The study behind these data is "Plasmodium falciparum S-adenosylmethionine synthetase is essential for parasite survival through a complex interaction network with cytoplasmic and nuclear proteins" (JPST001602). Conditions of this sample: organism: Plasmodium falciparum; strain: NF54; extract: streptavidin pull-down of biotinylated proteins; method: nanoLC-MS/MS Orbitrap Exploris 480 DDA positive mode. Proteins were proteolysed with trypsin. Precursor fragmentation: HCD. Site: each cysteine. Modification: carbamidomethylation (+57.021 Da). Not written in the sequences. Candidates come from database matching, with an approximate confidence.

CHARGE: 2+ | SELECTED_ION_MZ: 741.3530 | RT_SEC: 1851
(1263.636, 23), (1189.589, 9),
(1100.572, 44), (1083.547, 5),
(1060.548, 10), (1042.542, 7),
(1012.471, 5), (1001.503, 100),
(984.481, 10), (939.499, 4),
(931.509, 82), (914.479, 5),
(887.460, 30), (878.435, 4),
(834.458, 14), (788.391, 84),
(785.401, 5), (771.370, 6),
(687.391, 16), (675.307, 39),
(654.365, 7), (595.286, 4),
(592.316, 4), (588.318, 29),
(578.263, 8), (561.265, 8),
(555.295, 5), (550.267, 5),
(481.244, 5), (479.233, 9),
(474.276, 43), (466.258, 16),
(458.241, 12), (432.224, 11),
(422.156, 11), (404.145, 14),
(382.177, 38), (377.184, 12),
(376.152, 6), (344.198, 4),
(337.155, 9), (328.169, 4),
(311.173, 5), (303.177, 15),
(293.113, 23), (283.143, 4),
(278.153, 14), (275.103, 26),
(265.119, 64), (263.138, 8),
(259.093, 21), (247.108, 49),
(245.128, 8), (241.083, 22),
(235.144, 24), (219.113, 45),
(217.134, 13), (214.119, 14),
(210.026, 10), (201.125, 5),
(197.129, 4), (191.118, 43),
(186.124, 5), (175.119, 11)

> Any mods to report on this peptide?
Modifications to report: none.

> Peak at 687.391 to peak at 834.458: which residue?
The residue mass of phenylalanine (F) is 147.068, which matches the gap of 147.067.

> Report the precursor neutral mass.
1480.691 Da [(m/z − 1.00728) × 2].

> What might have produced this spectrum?
EYEEPFVNPVMK
Reliability: 99%
Runners-up: none found

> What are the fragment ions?
a2 at 265.119, b2-H2O at 275.103, y2 at 278.153, b2 at 293.113, int VNP at 311.173, int PVM at 328.169, y6^2 at 344.198, b3-H2O at 404.145, b3 at 422.156, int PFVN at 458.241, y8^2 at 466.258, y4 at 474.276, int PFVNP at 555.295, y5 at 588.318, int PFVNPV at 654.365, y6 at 687.391, y7 at 834.458, y8-NH3 at 914.479, y8 at 931.509, y9-H2O at 1042.542, y9 at 1060.548, y10 at 1189.589
Another precursor seems to contribute: AFYVNVLNEEQR (2+), giving y1 at 175.119, b2 at 219.113, y2 at 303.177, b3 at 382.177, y3 at 432.224, b4 at 481.244, y4 at 561.265, b5 at 595.286, y5 at 675.307, y6 at 788.391, y7 at 887.460, y8 at 1001.503, y9 at 1100.572, y10 at 1263.636